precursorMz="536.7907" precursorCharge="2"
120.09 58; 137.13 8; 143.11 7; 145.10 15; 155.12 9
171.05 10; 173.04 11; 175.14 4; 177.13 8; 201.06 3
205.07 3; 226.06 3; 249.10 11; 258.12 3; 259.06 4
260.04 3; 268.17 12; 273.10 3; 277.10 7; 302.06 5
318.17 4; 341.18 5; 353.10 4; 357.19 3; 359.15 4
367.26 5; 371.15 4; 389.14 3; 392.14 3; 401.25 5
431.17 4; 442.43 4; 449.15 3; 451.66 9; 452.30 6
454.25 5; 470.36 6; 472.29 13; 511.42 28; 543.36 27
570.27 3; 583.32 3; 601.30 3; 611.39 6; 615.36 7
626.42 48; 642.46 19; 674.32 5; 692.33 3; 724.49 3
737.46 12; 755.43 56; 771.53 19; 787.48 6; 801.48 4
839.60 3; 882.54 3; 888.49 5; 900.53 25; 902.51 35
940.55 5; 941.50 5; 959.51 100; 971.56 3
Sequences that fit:
  LGFEDGSVLK[Label:13C(6)15N(2)] (0.99)
Mass error: -2.2 ppm | Cleavages seen: 9 of 9 | From protein: Ubiquitin carboxyl-terminal hydrolase isozyme L1 (UCHL1, P09936) | Location: 106-115 | Measured neutral mass: 1071.567 Da | Stretches of unproven order: none
Assignments:
imm(F)	120.09
y1-H2O	137.13
a2	143.11
y1	155.12
b2	171.05
y2	268.17
b3	318.17
y3	367.26
y8²⁺	451.66
y4	454.25
y5	511.42
b6-H2O	601.30
y6	626.42
y7-H2O	737.46
y7	755.43
b8-H2O	787.48
b9-H2O	900.53
y8	902.51
y9-H2O	941.50
y9	959.51

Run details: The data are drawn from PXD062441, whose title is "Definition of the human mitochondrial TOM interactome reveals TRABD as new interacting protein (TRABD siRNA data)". The sample derives from Homo sapiens. Conditions of this sample: strain: HEK293 Flp-In T-REx; material: whole cell lysate; medium: SILAC DMEM high glucose with 10% dialyzed FBS; time: 72 h after siRNA transfection; silac mix: TRABD siRNA versus non-targeting siRNA. The protein sample was treated with trypsin for digestion. Instrument: Orbitrap Ascend (fragmentation by HCD). Fragments were measured at unit resolution, so match them within 0.5 m/z.